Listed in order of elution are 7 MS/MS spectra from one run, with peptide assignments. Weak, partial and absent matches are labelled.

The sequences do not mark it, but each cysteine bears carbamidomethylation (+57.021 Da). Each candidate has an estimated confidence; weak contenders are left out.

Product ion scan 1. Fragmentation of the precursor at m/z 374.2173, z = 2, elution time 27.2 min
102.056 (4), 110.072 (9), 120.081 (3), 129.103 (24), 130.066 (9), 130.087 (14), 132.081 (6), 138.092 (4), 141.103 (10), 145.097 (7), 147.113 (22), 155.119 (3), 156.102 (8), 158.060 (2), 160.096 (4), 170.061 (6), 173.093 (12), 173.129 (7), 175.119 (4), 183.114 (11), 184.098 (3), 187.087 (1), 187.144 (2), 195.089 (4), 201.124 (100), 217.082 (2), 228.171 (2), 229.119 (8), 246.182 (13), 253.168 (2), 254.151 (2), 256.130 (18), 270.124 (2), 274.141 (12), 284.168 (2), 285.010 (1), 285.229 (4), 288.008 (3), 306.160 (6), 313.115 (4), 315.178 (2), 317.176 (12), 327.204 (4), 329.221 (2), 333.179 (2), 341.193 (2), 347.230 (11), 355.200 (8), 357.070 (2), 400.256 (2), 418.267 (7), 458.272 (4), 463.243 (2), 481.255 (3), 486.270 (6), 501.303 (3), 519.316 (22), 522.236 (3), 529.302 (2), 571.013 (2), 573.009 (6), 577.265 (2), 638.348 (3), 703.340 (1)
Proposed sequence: DLTATVK
Estimated confidence: probable
Error: +3.5 ppm
What each peak is: a2+ at 201.12, y1-H2O+ at 129.10, y1+ at 147.11, y5+ at 519.32, internal TAT-H2O at 256.13, y1-NH3+ at 130.09, y2+ at 246.18, internal TA at 173.09, internal TAT at 274.14, y3+ at 347.23, b2+ at 229.12, y4+ at 418.27, internal TA-CO at 145.10, y5-H2O+ at 501.30, y4-H2O+ at 400.26, y2-H2O+ at 228.17, y3-H2O+ at 329.22

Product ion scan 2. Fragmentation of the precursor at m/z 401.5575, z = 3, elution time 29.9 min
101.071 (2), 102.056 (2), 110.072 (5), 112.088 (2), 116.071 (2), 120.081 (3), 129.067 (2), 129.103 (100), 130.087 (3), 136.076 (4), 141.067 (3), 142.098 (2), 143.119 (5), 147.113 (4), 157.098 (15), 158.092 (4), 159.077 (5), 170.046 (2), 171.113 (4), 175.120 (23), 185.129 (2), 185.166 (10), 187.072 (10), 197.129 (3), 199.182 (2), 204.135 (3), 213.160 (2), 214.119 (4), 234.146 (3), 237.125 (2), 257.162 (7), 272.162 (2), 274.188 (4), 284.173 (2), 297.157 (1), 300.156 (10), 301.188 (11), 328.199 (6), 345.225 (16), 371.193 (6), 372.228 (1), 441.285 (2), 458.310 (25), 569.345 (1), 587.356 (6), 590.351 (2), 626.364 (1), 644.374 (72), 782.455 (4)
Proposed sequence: unknown

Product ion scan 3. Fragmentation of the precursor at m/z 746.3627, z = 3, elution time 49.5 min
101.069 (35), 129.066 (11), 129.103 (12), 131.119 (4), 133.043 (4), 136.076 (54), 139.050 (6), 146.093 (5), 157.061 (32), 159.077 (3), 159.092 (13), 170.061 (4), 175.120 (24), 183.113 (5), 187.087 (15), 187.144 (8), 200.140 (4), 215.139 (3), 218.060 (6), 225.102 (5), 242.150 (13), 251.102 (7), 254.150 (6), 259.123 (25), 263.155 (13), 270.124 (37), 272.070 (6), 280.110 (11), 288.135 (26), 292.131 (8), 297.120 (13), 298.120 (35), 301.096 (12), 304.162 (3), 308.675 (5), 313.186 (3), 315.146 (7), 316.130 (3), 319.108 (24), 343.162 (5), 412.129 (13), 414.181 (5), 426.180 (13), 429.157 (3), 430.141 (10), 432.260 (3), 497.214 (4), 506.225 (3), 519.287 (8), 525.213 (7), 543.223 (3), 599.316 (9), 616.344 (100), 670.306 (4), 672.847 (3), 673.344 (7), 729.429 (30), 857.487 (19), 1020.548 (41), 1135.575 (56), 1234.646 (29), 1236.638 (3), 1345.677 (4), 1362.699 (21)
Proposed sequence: EWQCGTIQVDYQLPSKER
Estimated confidence: confident
Error: +3.6 ppm
What each peak is: y5+ at 616.34, y9+ at 1135.58, immonium Y at 136.08, y8+ at 1020.55, b2-H2O+ at 298.12, y6+ at 729.43, y10+ at 1234.65, a2+ at 288.14, internal CGT at 319.11, y1+ at 175.12, y11+ at 1362.70, y7+ at 857.49, b3-H2O+ at 426.18, immonium W at 159.09, internal IQ at 242.15, internal CGT-H2O at 301.10, y5-NH3+ at 599.32, internal TI-CO at 187.14, internal YQ at 292.13, y4+ at 519.29, y11-NH3++ at 673.34, internal WQ at 315.15, internal CG at 218.06, y5++ at 308.68, internal QVD at 343.16, immonium C(cam) at 133.04, y11-NH3+ at 1345.68, internal GT at 159.08, internal QVDY at 506.23, internal PSK at 313.19, y11-H2O++ at 672.85, internal TI at 215.14, y3+ at 432.26, y2+ at 304.16, b2+ at 316.13

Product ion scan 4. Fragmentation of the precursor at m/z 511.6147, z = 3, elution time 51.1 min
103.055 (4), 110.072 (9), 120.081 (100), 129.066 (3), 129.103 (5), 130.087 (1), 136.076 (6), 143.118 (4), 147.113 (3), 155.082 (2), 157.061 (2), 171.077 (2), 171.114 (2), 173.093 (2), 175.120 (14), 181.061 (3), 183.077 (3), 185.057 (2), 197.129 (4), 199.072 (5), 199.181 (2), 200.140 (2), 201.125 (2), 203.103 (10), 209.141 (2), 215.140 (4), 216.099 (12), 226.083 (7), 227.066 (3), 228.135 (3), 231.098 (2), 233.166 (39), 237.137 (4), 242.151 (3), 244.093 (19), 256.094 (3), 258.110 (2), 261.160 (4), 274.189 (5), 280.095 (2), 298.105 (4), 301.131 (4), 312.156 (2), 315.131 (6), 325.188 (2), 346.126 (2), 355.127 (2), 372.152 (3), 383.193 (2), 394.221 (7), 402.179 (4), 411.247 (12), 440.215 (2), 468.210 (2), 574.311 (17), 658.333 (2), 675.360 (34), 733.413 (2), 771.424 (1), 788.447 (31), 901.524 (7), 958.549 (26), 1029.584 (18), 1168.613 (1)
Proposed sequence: FINEAGLLTYHVR
Estimated confidence: confident
Error: +4.9 ppm
What each peak is: immonium F at 120.08, a2+ at 233.17, y5+ at 675.36, y6+ at 788.45, y8+ at 958.55, internal NE at 244.09, y9+ at 1029.58, y4+ at 574.31, y1+ at 175.12, y3+ at 411.25, internal NE-CO at 216.10, immonium H at 110.07, internal NE-H2O at 226.08, y3-NH3+ at 394.22, y7+ at 901.52, immonium Y at 136.08, internal NEA at 315.13, y2+ at 274.19, internal YH at 301.13, internal GL-CO at 143.12, internal LT-H2O at 197.13, internal HV at 237.14, internal TYH at 402.18, internal LT at 215.14, b2+ at 261.16, internal NEAG at 372.15, internal IN at 228.14, internal AGL at 242.15, internal AG at 129.07, internal HV-CO at 209.14, internal EAG at 258.11, internal GL at 171.11, y5-NH3+ at 658.33, internal IN-CO at 200.14, y6-NH3+ at 771.42

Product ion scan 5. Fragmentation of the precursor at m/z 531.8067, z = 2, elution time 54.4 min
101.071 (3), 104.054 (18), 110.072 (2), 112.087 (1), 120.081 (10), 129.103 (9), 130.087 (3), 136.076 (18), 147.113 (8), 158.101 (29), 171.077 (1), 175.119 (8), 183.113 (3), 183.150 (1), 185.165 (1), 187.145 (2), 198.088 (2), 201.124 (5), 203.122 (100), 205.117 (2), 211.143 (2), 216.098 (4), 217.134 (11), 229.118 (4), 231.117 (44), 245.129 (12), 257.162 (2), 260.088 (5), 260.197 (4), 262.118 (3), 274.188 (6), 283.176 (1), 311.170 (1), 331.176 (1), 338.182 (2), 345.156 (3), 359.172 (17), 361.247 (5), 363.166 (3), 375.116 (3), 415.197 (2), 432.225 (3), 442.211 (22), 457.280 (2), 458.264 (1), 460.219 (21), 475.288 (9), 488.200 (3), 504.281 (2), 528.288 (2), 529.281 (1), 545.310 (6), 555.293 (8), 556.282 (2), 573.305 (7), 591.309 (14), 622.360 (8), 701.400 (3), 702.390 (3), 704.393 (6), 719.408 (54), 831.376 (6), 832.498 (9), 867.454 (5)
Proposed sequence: MVIPFNTIK
Estimated confidence: confident
Error: +4.2 ppm
What each peak is: a2+ at 203.12, y6+ at 719.41, b2+ at 231.12, internal PFNT at 460.22, immonium M at 104.05, internal PFN at 359.17, internal PF at 245.13, internal PF-CO at 217.13, immonium F at 120.08, y7+ at 832.50, y4+ at 475.29, y1-H2O+ at 129.10, y5+ at 622.36, y1+ at 147.11, internal PFNTI at 573.31, y3+ at 361.25, internal NT at 216.10, y2+ at 260.20, y1-NH3+ at 130.09, internal FNT at 363.17, y6-H2O+ at 701.40, y6-NH3+ at 702.39, internal FN at 262.12, internal FNT-H2O at 345.16, internal NT-H2O at 198.09, internal IP at 211.14, y4-H2O+ at 457.28, y4-NH3+ at 458.26, internal IP-CO at 183.15

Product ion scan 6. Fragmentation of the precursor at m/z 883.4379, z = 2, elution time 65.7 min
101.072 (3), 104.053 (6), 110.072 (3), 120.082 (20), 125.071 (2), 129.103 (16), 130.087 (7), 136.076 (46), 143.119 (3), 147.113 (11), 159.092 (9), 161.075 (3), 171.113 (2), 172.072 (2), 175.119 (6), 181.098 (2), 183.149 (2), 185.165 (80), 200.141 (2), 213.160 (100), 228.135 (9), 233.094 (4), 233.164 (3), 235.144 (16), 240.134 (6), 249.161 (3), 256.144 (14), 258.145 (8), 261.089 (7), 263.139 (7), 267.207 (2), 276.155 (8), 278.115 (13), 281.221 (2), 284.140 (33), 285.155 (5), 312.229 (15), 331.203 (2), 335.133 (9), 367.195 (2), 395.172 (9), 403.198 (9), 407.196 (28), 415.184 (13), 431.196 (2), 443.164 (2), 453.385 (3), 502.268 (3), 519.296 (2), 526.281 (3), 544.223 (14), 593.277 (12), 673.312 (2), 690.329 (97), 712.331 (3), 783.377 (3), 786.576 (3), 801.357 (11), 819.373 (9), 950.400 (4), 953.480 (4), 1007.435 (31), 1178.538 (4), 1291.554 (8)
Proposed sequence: LVVYNGLGMEPWMEK
Estimated confidence: confident
Error: +1.9 ppm
What each peak is: b2+ at 213.16, y5+ at 690.33, a2+ at 185.17, immonium Y at 136.08, internal PW at 284.14, y8+ at 1007.44, y3+ at 407.20, y1-H2O+ at 129.10, internal VY-CO at 235.14, b3+ at 312.23, internal PW-CO at 256.14, internal MEPW at 544.22, internal YN at 278.12, internal PWM at 415.18, y4+ at 593.28, y1+ at 147.11, y6-H2O+ at 801.36, immonium W at 159.09, internal YNG at 335.13, y6+ at 819.37, internal GLG at 228.14, y2-H2O+ at 258.15, y2+ at 276.16, y1-NH3+ at 130.09, internal VY at 263.14, internal ME at 261.09, immonium M at 104.05, internal NGL at 285.16, internal ME-CO at 233.09, internal GL-CO at 143.12, internal NG at 172.07, internal GL at 171.11, internal LGME at 431.20

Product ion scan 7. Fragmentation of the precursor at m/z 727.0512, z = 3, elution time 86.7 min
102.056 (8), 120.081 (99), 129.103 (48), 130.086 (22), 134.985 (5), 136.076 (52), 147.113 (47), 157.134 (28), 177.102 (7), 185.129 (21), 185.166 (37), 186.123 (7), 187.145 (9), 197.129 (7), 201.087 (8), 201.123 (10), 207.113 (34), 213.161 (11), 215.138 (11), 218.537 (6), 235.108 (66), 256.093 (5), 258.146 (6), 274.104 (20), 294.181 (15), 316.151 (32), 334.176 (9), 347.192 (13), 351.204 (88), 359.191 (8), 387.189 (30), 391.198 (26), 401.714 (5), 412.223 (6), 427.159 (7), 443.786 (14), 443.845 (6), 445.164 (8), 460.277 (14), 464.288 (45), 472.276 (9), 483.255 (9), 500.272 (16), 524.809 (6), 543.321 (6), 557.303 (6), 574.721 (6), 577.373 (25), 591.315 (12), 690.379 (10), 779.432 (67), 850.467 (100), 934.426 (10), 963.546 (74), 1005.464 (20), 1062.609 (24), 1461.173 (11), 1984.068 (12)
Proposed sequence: LTISGAAAENVFSEVVMLAEK
Estimated confidence: probable
Error: +3.5 ppm
What each peak is: immonium F at 120.08, y1-H2O+ at 129.10, y1+ at 147.11, internal SEV at 316.15, y1-NH3+ at 130.09, y4+ at 460.28, y3+ at 347.19, y5+ at 591.32, b2+ at 215.14, y6+ at 690.38, a2+ at 187.15, b5+ at 472.28, immonium E at 102.06, internal TISG at 359.19, b2-H2O+ at 197.13, b6+ at 543.32, y2-H2O+ at 258.15
Probably mixed in: YAVGVANGSDALVIASDILGFK, 3+, precursor 727.39. Ions: b2+ at 235.11, y2+ at 294.18, b3+ at 334.18, y3+ at 351.20, b4+ at 391.20, y4+ at 464.29, y5+ at 577.37, y7+ at 779.43, y8+ at 850.47, b10+ at 934.43, y9+ at 963.55, b11+ at 1005.46

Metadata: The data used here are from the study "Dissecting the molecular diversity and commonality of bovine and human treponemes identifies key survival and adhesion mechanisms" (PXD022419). Sample details: material: cell pellet. Digestion of the proteins employed trypsin. Mass spectrometer used: Q Exactive.